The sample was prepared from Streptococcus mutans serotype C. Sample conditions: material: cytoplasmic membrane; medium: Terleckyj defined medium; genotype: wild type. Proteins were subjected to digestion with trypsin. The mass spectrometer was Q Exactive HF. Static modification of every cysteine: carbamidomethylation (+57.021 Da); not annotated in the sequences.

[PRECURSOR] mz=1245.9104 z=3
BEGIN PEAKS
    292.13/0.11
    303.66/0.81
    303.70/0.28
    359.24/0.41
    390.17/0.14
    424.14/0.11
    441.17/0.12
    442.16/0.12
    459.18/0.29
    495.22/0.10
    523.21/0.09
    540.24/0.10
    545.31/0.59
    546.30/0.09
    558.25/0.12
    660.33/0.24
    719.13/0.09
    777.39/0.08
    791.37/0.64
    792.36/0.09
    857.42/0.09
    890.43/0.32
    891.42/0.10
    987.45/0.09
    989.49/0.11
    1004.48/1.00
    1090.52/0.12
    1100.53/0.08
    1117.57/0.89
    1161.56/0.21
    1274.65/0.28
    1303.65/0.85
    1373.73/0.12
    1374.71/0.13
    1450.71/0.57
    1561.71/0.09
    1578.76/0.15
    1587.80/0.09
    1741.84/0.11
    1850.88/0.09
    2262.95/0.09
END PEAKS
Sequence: SEGNAVWLDADKTSPYEMYQFWLNVMDADAIR (0.90)
Chemical formula: C167H243N41O53S2; Calculated monoisotopic mass: 3734.7021 Da; Mass error: +1.9 ppm; Share of listed intensity explained: 69%; Cleavages seen: 14 of 31; Protein: Tyrosine--tRNA ligase (tyrS, Q8DS44); Position in protein: 233-264; Stretches of unproven order: S1-A5, W7-L8, D9-M18, A28-D29, A30-R32
Ions assigned:
| m/z | ion |
|---|---|
| 359.24 | y3 |
| 545.31 | y5 |
| 660.33 | y6 |
| 791.37 | y7 |
| 890.43 | y8 |
| 1004.48 | y9 |
| 1117.57 | y10 |
| 1303.65 | y11 |
| 1450.71 | y12 |
| 1578.76 | y13 |
| 1741.84 | y14 |
| 459.18 | b5 |
| 558.25 | b6 |
| 857.42 | b8 |
| 987.45 | y9-17 |
| 1100.53 | y10-17 |
| 441.17 | b5-18 |
| 442.16 | b5-17 |
| 540.24 | b6-18 |
| 292.13 | int. YQ |
| 390.17 | int. PYE |